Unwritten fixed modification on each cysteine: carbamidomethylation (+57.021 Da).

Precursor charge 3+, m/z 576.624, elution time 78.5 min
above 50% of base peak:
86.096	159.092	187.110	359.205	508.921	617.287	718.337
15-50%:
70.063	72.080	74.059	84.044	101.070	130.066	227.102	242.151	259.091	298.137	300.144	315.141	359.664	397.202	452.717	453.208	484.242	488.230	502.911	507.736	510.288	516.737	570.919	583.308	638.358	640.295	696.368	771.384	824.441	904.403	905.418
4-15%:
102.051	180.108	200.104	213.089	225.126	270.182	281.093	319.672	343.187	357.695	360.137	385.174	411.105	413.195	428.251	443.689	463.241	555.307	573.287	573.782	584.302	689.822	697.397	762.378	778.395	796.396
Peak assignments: 70.063 = Imm-P, 72.080 = Imm-V, 84.044 = Imm-E-H2O, 86.096 = Imm-L/I, 101.070 = Imm-Q, 159.092 = Imm-W, 180.108 = y3++, 187.110 = b2, 227.102 = int PE, 242.151 = int LQ, 259.091 = int EE, 300.144 = y5-H2O++, 359.205 = y3, 385.174 = int SPEA, 413.195 = b4, 452.717 = y7++, 484.242 = b5, 507.736 = y8-H2O++, 516.737 = y8++, 573.287 = y9++, 583.308 = b6, 617.287 = y5, 718.337 = y6, 762.378 = y13-H2O++, 771.384 = y13++, 824.441 = b8, 904.403 = y7
Proposed peptide: VSPEAVLQWTEEPSR
Assignment confidence: 0.99
Could also be: -
PTMs: none
Formula: C76H118N20O26
Share of listed intensity explained: 56%
Cleavages seen: 9 of 14
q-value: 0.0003

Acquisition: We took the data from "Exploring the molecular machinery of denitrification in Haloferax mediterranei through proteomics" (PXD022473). The sample derives from Haloferax mediterranei ATCC 33500. Experimental condition: strain: R-4 (ATCC 33500); material: membrane fraction (detergent micelles); genotype: wild type; treatment: anaerobic with 50 mM nitrate (denitrifying); time: 6 days anaerobic incubation; medium: 20% salt water with 0.5% yeast extract; extract: Triton X-100 solubilised membrane proteins; method: reversed-phase peptide LC, positive ESI QTOF, Auto MS/MS. The sample was digested using trypsin. Fragmentation: CID.